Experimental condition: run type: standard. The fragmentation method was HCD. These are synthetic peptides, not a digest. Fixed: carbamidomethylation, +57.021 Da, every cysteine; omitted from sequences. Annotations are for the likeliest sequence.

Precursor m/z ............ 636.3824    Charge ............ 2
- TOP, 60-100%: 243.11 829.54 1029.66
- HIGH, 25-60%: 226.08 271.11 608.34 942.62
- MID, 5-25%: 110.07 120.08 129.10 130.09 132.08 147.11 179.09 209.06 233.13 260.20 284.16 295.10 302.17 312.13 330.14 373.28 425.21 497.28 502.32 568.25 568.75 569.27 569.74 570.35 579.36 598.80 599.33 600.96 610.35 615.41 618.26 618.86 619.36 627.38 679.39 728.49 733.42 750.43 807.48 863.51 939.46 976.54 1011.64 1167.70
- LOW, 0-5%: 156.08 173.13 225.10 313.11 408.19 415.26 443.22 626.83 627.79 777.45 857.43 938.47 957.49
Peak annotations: y1-18 = 129.10 | y1-17 = 130.09 | y1 = 147.11 | b2-18 = 225.10 | b2-17 = 226.08 | b2 = 243.11 | y2 = 260.20 | internal SLT-18 = 284.16 | internal SLT = 302.17 | b3-18 = 312.13 | b3-17 = 313.11 | b3 = 330.14 | y3 = 373.28 | internal SLTL = 415.26 | b4-18 = 425.21 | b4 = 443.22 | y4 = 502.32 | y10-18^2 = 570.35 | y10^2 = 579.36 | y5 = 615.41 | precursor-18^2 = 627.38 | y6 = 728.49 | y7 = 829.54 | y8 = 942.62 | y9-18 = 1011.64 | y9 = 1029.66
First choice: NQSLTLIELLK 99%
Precursor error: +0.5 ppm | Explained intensity: 56% | Bonds covered: 10 of 10 | Neutral mass: 1270.750 Da